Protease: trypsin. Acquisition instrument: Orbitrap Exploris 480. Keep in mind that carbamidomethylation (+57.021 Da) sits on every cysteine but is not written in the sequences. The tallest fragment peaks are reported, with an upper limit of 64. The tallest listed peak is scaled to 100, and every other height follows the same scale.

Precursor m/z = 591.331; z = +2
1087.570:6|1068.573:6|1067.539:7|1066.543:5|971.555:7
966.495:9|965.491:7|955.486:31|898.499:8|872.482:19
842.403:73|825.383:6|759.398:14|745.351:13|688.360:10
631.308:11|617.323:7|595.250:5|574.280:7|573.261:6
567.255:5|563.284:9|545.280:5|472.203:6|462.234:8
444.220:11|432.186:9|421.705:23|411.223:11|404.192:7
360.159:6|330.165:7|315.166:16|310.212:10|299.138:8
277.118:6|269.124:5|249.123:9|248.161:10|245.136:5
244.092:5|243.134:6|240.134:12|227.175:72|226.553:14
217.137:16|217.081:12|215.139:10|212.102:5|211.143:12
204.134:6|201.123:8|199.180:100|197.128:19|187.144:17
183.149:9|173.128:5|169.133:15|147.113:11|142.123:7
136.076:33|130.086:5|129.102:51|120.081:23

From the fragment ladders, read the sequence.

The precursor, m/z 591.331 with charge state 2+, has neutral mass 1180.647 Da.

The y ladder begins at 19.018 (water plus a proton) and is read from the C-terminus:
y1 147.113: +128.095 = K
y2 248.161: +101.048 = T
y3 411.223: +163.062 = Y
y5 631.308: +220.085 = maybe G + Y; order not shown
y6 745.351: +114.043 = N
y7 842.403: +97.052 = P
y8 955.486: +113.083 = L/I
y9 1068.573: +113.087 = L/I
Step from the last y ion to MH+: 113.08 = L/I

What the steps support is LLLPN(220.085 Da)YTK; they leave the rest open. L = Leu or Ile.

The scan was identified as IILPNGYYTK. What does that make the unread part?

The gap of 220.085 is GY, calculated 220.085.
The peptide's calculated mass is 1180.649 Da.

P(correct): 99%
Fragment annotation: {"a2": 199.180, "y7": 842.403, "b2": 227.175, "y1-H2O": 129.102, "imm. Y": 136.076, "y8": 955.486, "y7 2+": 421.705, "y6": 745.351, "y3": 411.223, "y1": 147.113, "y5": 631.308, "y2": 248.161, "int(PNGY)": 432.186, "y9": 1068.573, "y7-NH3": 825.383, "int(PN)": 212.102, "int(PNGYY)": 595.250, "int(PNG)": 269.124, "y1-NH3": 130.086}
Looks chimeric with: IPVIAAGGIADGK, charge 2, m/z 591.35; its peaks: y2 204.134, b2 211.143, b3 310.212, y7 617.323, y8 688.360, y9 759.398, y10 872.482, y11 971.555